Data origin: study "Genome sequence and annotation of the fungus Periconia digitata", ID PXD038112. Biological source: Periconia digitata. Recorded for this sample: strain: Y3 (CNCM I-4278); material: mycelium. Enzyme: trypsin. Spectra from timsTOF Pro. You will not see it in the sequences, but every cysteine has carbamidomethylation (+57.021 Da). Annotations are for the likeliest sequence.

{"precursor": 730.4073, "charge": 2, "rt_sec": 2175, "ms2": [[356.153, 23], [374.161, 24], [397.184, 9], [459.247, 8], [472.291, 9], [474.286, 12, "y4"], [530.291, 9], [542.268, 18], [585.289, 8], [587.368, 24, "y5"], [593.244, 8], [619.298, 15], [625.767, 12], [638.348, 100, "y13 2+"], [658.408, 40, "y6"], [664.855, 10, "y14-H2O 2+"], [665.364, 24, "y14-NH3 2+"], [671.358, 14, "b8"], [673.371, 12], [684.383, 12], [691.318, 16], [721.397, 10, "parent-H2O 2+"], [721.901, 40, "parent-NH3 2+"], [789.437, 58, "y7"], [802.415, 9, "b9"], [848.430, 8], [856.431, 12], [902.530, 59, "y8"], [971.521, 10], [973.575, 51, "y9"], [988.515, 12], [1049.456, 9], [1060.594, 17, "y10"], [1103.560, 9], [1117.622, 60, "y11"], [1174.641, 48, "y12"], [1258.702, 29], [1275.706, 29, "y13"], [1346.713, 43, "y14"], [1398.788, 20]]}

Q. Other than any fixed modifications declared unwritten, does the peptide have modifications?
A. No, none to report.

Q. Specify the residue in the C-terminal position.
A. Lysine, K.

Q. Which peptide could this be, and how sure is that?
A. LATGGSALMAIDVLK (confident, 99%)

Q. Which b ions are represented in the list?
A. b8 and b9.

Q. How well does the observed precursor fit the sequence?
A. Theory gives m/z 730.4131; the error is then -7.9 ppm.